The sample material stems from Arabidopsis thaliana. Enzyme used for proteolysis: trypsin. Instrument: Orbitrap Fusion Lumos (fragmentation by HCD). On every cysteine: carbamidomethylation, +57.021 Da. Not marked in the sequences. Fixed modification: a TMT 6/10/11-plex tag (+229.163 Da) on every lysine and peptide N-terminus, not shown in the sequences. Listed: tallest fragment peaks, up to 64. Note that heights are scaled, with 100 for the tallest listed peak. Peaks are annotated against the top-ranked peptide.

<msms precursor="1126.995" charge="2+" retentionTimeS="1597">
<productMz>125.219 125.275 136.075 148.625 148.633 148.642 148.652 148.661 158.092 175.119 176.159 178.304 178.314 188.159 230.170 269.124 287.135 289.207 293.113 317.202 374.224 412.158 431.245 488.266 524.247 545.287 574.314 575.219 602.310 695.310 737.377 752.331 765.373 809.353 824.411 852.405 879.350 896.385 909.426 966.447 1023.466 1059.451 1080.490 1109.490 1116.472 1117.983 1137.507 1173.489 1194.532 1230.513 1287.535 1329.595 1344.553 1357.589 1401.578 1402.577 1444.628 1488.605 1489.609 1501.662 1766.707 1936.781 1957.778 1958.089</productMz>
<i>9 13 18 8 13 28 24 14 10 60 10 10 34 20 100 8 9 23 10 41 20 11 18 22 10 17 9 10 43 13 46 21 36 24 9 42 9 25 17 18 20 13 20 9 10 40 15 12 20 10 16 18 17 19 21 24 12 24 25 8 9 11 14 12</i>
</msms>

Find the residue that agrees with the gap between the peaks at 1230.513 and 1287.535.
Subtraction gives 57.022, which matches the residue mass of glycine (G) (57.021).

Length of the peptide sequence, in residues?
It has 25 residues.

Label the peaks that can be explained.
175.119 -> y1; 524.247 -> y4; 695.310 -> y7; 752.331 -> y8; 809.353 -> y9; 896.385 -> y10; 1059.451 -> y11; 1116.472 -> y12; 1173.489 -> y13; 1230.513 -> y14; 1287.535 -> y15; 1344.553 -> y16; 1401.578 -> y17; 1488.605 -> y18; 1936.781 -> y24; 317.202 -> b1; 374.224 -> b2; 431.245 -> b3; 488.266 -> b4; 545.287 -> b5; 602.310 -> b6; 765.373 -> b7; 852.405 -> b8; 909.426 -> b9; 966.447 -> b10; 1023.466 -> b11; 1080.490 -> b12; 1137.507 -> b13; 1194.532 -> b14; 1357.589 -> b15; 1444.628 -> b16; 1501.662 -> b17; 158.092 -> y1-17; 287.135 -> y2-17; 289.207 -> a1; 574.314 -> a6; 737.377 -> a7; 824.411 -> a8; 1329.595 -> a15; 1117.983 -> p-18^2+; 293.113 -> int YE; 136.075 -> imm. Y; 230.170 -> whole tag; 1402.577 -> y17 iso1; 1489.609 -> y18 iso1

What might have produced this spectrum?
{"SGGGGGYSGGGGGGYSGGGGGGYER": "near certain"}

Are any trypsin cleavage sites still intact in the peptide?
There are none.

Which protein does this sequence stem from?
Glycine-rich RNA-binding protein 8 (RBG8, Q03251), residues 103 to 127.

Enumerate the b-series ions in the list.
b1, b2, b3, b4, b5, b6, b7, b8, b9, b10, b11, b12, b13, b14, b15, b16 and b17.